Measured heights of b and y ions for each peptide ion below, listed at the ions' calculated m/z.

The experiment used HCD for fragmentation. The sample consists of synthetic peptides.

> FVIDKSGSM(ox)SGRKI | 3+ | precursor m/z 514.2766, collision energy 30
(132.102,2) <y1>
(247.144,18) <b2>
(426.224,2) <y8^2+>
(469.740,3) <y9^2+>
(473.319,2) <y4>
(533.787,18) <y10^2+>
(560.352,3) <y5>
(591.301,28) <y11^2+>
(647.843,100) <y12^2+>
(697.377,14) <y13^2+>
(705.364,2) <b13^2+>
(707.387,1) <y6>
(851.440,3) <y8>
(938.472,6) <y9>

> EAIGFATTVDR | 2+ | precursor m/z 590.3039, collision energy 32
(175.119,15) <y1>
(201.087,39) <b2>
(290.146,4) <y2>
(296.158,15) <y5^2+>
(314.171,4) <b3>
(371.193,3) <b4>
(389.214,6) <y3>
(490.262,16) <y4>
(591.310,36) <y5>
(662.347,65) <y6>
(791.393,2) <b8>
(809.415,27) <y7>
(866.437,100) <y8>
(979.521,15) <y9>

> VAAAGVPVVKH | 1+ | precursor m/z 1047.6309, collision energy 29
(156.077,13) <y1>
(284.172,13) <y2>
(370.208,34) <b5>
(383.240,13) <y3>
(469.277,38) <b6>
(566.330,8) <b7>
(579.361,100) <y5>
(665.398,17) <b8>
(735.451,8) <y7>
(764.466,11) <b9>
(806.488,5) <y8>
(877.525,5) <y9>
(892.561,7) <b10>

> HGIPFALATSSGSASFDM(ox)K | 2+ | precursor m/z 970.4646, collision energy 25
(195.088,29) <b2>
(294.148,29) <y2>
(308.172,100) <b3>
(623.330,5) <b6>
(643.276,7) <y5>
(736.414,16) <b7>
(807.451,9) <b8>
(816.882,14) <y16^2+>
(873.424,21) <y17^2+>
(901.935,6) <y18^2+>
(908.499,5) <b9>
(1032.430,9) <y10>
(1133.478,10) <y11>
(1204.515,19) <y12>
(1297.654,8) <b14>
(1632.757,70) <y16>
(1646.781,18) <b17>

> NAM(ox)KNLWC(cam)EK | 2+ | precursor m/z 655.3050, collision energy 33
(147.113,48) <y1>
(186.087,47) <b2>
(276.155,32) <y2>
(333.123,30) <b3>
(436.186,100) <y3>
(461.218,4) <b4>
(489.247,18) <y7^2+>
(562.765,42) <y8^2+>
(575.261,14) <b5>
(598.284,36) <y9^2+>
(622.265,72) <y4>
(688.345,15) <b6>
(735.349,43) <y5>
(849.392,96) <y6>
(874.424,10) <b7>
(977.487,68) <y7>
(1034.455,4) <b8>
(1124.523,16) <y8>

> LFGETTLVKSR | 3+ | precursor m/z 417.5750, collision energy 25
(261.160,7) <b2>
(262.151,3) <y2>
(352.227,3) <y6^2+>
(390.246,7) <y3>
(402.751,12) <y7^2+>
(467.272,5) <y8^2+>
(489.314,11) <y4>
(495.783,100) <y9^2+>
(569.317,52) <y10^2+>
(602.398,7) <y5>
(703.446,6) <y6>
(804.494,6) <y7>

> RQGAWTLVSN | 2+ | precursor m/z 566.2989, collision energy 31
(133.061,49) <y1>
(220.093,75) <y2>
(319.161,8) <y3>
(350.680,5) <b6^2+>
(407.222,7) <b7^2+>
(413.226,5) <b4>
(456.756,2) <b8^2+>
(500.272,5) <b9^2+>
(599.305,10) <b5>
(700.353,44) <b6>
(813.437,100) <b7>
(912.505,84) <b8>
(999.537,23) <b9>

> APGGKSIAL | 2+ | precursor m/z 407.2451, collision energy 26
(132.102,10) <y1>
(169.097,7) <b2>
(203.139,6) <y2>
(306.179,3) <b7^2+>
(341.698,2) <b8^2+>
(371.727,100) <y8^2+>
(411.235,1) <b5>
(498.267,1) <b6>
(588.372,2) <y6>
(611.351,8) <b7>
(645.393,26) <y7>
(682.388,9) <b8>
(742.446,5) <y8>

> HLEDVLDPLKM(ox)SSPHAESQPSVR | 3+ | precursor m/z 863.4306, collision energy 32
(175.119,9) <y1>
(251.150,82) <b2>
(380.193,13) <b3>
(458.272,23) <y4>
(495.220,24) <b4>
(505.754,12) <y9^2+>
(554.281,23) <y10^2+>
(586.331,8) <y5>
(594.288,29) <b5>
(641.313,7) <y12^2+>
(673.363,17) <y6>
(707.372,13) <b6>
(778.878,10) <y14^2+>
(802.405,19) <y7>
(822.399,68) <b7>
(835.420,9) <y15^2+>
(858.425,17) <b15^2+>
(873.442,25) <y8>
(883.946,100) <y16^2+>
(941.460,14) <y17^2+>
(998.002,10) <y18^2+>
(1010.501,15) <y9>
(1032.536,11) <b9>
(1047.536,12) <y19^2+>
(1107.554,45) <y10>
(1169.571,40) <y21^2+>
(1194.586,24) <y11>
(1226.113,10) <y22^2+>
(1281.618,16) <y12>
(1428.654,9) <y13>

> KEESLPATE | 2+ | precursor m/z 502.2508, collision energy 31
(148.060,90) <y1>
(249.108,100) <y2>
(258.145,10) <b2>
(320.145,5) <y3>
(342.682,9) <b6^2+>
(417.198,35) <y4>
(587.304,94) <b5>
(755.393,56) <b7>
(856.441,15) <b8>

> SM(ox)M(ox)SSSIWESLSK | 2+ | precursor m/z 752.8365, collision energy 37
(147.113,29) <y1>
(234.145,65) <y2>
(235.075,100) <b2>
(347.229,23) <y3>
(382.110,18) <b3>
(434.261,65) <y4>
(469.142,4) <b4>
(563.304,33) <y5>
(749.383,56) <y6>
(862.467,10) <y7>
(949.499,15) <y8>
(1036.531,20) <y9>
(1123.563,27) <y10>
(1270.598,9) <y11>